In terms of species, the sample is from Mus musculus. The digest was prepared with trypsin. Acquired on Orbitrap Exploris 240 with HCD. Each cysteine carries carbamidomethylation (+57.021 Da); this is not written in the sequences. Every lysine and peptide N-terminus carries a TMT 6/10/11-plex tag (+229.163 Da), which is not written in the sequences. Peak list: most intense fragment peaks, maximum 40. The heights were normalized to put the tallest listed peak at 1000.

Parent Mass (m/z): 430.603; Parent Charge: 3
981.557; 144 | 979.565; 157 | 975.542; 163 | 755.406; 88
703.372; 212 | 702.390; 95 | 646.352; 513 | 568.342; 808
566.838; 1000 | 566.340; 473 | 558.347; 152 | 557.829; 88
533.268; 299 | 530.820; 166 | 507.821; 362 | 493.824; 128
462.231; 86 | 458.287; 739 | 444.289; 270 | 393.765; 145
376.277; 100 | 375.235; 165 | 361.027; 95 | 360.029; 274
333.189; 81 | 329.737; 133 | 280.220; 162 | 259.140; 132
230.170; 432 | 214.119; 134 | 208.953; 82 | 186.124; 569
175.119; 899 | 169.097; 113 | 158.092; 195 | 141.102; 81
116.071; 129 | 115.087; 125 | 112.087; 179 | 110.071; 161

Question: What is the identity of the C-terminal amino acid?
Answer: Arginine [R].

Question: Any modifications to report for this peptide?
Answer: Modifications to report: none.

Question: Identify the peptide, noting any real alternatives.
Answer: KAQEVTR 0.99

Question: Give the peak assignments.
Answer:
112.087	immonium R-NH3
158.092	y1-NH3
175.119	y1
230.170	intact tag
259.140	y2-NH3
329.737	b2 2+
375.235	y3
393.765	b3 2+
458.287	b4 2+
507.821	b5 2+
558.347	b6 2+
703.372	y6

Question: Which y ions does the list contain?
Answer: y1, y3 and y6.

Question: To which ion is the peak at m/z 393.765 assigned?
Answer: The peak at m/z 393.765 is b3 2+: the first 3 residues (KAQ), charge 2+.